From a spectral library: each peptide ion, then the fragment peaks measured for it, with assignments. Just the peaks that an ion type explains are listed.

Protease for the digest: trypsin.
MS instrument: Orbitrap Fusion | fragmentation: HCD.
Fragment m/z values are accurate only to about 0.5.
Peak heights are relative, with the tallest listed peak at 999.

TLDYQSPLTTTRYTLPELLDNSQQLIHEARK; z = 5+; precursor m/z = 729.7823
136.0|245 (Imm-Y)
187.1|667 (a2)
215.0|309 (b2)
330.1|240 (b3)
503.1|113 (y4)
605.4|178 (y10(2+))
640.3|296 (y5)
662.5|350 (y11(2+))
720.0|999 (y12(2+))
753.3|229 (y6)
776.5|482 (y13(2+))
821.3|231 (b14(2+))
909.9|232 (y23(3+))
945.9|270 (y16(2+))
1047.5|157 (b18(2+))
1360.6|80 (b12-NH3)
Confidence: 0.99

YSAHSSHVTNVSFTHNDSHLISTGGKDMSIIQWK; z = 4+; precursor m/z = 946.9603
129.0|267 (y1-H2O)
147.1|318 (y1)
159.1|316 (Imm-W)
233.1|160 (b2-H2O)
333.1|771 (y2)
431.2|304 (a4)
459.2|292 (b4)
461.2|265 (y3)
542.8|648 (b10(2+))
546.2|178 (b5)
574.3|368 (y4)
575.3|168 (y4+i)
592.4|637 (b11(2+))
636.0|270 (b12(2+))
703.8|555 (b19(3+))
741.5|549 (b20(3+))
756.6|412 (y20(3+))
774.5|337 (y6)
782.5|371 (y14(2+))
808.3|302 (b22(3+))
839.2|472 (y22(3+) or y15(2+))
972.9|403 (y26(3+))
1020.5|416 (y8)
1055.1|416 (b19(2+))
1065.6|914 (y19(2+))
1071.4|590 (b30(3+))
1109.1|527 (b31(3+))
1109.9|999 (y30(3+))
1134.3|558 (y20(2+))
1151.9|995 (b32(3+))
1168.3|509 (b21(2+))
1184.8|564 (y21(2+))
1205.5|226 (y10)
1262.6|335 (y11)
1302.0|665 (y23(2+))
1363.7|153 (y12)
1364.5|164 (y12+i)
1450.7|440 (y13)
1451.7|181 (y13+i)
1458.9|200 (y26(2+))
Confidence: 0.99

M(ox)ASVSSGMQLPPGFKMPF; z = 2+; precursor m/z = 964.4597
191.1|137 (a2)
201.0|42 (b2-H2O)
219.1|334 (b2)
263.1|328 (y2)
288.1|154 (b3-H2O)
306.1|95 (b3)
387.1|95 (b4-H2O)
394.1|73 (y3)
464.3|68 (a5)
474.2|45 (b5-H2O)
492.1|61 (b5)
522.3|58 (y4)
561.3|79 (b6-H2O)
823.4|70 (y7)
895.3|77 (b9)
920.4|999 (y8)
921.4|610 (y8+i)
1008.4|105 (b10)
1033.5|58 (y9)
1349.6|44 (y12)
1350.6|43 (y12+i)
1436.7|56 (y13)
1437.9|53 (y13+i)
1523.7|97 (y14)
1524.7|102 (y14+i)
Confidence: 0.99

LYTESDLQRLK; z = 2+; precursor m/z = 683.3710
129.1|296 (y1-H2O)
136.1|651 (Imm-Y)
147.1|245 (y1)
249.1|806 (a2)
277.2|374 (b2)
329.3|120 (y5(2+))
378.2|179 (b3)
430.5|171 (y7(2+))
544.4|126 (y4)
545.5|563 (y9(2+))
626.9|423 (y10(2+))
657.4|375 (y5)
674.4|999 (parent-H2O(2+))
772.4|148 (y6)
859.4|494 (y7)
922.5|115 (a8)
988.5|482 (y8)
989.5|152 (y8+i)
1071.6|113 (y9-H2O)
1089.5|819 (y9)
1090.5|427 (y9+i)
1252.8|100 (y10)
Confidence: 0.99